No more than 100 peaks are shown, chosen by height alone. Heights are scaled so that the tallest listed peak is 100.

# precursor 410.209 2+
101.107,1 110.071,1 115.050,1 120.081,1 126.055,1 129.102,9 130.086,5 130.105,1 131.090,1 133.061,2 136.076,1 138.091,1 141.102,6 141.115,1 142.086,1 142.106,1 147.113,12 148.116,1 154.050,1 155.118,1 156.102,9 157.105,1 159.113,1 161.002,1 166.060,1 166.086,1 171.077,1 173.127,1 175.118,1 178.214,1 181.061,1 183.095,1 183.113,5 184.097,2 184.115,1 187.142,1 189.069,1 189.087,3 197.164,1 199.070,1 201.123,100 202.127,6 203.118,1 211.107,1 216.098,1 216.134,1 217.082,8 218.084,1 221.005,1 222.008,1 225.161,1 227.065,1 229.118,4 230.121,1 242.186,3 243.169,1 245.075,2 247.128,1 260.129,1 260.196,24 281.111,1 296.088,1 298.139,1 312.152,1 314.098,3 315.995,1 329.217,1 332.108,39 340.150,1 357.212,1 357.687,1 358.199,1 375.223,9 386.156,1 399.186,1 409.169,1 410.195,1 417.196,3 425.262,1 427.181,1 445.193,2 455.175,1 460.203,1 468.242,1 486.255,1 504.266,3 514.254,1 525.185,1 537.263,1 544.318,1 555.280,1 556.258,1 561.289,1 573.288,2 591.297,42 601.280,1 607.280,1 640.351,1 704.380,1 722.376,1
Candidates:
  DISEDLK - 50%
  DISEDIK - 50%
The I/L forms fit the peaks equally well.
Fragment assignments for the first candidate: y1 +K (147.113); y2 +L (260.196); y3 +D (375.223); y4 +E (504.266); y5 +S (591.297); y6 +I (704.380); b2 +DI (229.118); b4 +SE (445.193); y1-H2O (129.102); y1-NH3 (130.086); y2-H2O (242.186); y2-NH3 (243.169); y3-H2O (357.212); y3-NH3 (358.199); y4-H2O (486.255); y5-H2O (573.288); b2-H2O (211.107); b3-H2O (298.139); b4-H2O (427.181); a2 (201.123); a4 (417.196); internal SE-CO (189.087); internal SE-H2O (199.070); internal SE (217.082); internal ED-H2O (227.065); internal ED (245.075); internal SED-H2O (314.098); internal SED (332.108); imm K (101.107); y1-H2O isotope (130.105); y1-NH3 isotope (131.090); y1 isotope (148.116); a2 isotope (202.127); internal SE isotope (218.084); b2 isotope (230.121)

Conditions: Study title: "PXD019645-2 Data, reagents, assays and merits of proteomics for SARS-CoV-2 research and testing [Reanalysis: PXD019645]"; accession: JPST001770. The study provides deep-scale proteomes of cell lines used in SARS-CoV-2 research (Calu-3, Caco-2, ACE2-transfected A549 and Vero E6) and follows proteome changes in Vero E6 cells on viral infection. It also builds spectral libraries for DIA and PRM assays of SARS-CoV-2 proteins. Cleaved with trypsin. MS instrument: Orbitrap Fusion Lumos.